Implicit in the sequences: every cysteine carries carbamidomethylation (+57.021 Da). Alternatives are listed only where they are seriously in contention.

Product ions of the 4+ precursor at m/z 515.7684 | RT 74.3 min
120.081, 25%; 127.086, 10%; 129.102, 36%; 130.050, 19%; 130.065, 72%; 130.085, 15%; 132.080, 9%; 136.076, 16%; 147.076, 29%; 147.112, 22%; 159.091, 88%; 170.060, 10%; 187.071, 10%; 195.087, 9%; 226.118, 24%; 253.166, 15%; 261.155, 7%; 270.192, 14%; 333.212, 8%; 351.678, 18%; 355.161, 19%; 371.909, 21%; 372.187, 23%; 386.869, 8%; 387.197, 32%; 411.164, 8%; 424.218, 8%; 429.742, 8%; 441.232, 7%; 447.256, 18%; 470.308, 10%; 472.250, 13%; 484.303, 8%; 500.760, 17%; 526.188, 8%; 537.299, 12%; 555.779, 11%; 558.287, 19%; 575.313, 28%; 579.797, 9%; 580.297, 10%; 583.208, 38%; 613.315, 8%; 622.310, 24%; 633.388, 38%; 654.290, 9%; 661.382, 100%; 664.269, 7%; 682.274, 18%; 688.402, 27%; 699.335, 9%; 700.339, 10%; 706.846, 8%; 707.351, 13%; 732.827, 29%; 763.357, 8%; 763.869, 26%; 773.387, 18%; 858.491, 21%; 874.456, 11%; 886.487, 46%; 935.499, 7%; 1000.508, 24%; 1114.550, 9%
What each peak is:
y1 +K 147.11
y3 +SV 333.21
y4 +N 447.26
y5 +Q 575.31
y6 +L 688.40
y8 +GE 874.46
b3 +FRH 441.23
b5 2+ +FN 351.68
b6 +A 773.39
b6 2+ 387.20
b8 2+ +LG 472.25
b9 +G 1000.51
b9 2+ 500.76
b11 2+ +WG 622.31
y1-H2O 129.10
y1-NH3 130.09
y5-NH3 558.29
b11-H2O 2+ 613.32
imm. F 120.08
imm. W 159.09
Rank 1: FRHFNALGGWGELQNSVK, firm, 99%
Modified residues: none | Formula: C94H138N28O25 | Explained intensity: 36% | Bonds covered: 12 of 17 | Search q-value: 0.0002 | Source protein: Leukotriene A-4 hydrolase (LTA4H, P09960) | Position in protein: 338-355 | Protein's organism: Homo sapiens | Order not shown by the fragments: F1-H3, F4-N5, L7-G8, S16-V17

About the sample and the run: Biological source: Homo sapiens. Sample conditions: material: L-PRF conditioned medium; extract: conditioned medium, 3 kDa ultrafiltration. The proteins had been digested by trypsin. Acquired on LTQ Orbitrap Elite with HCD.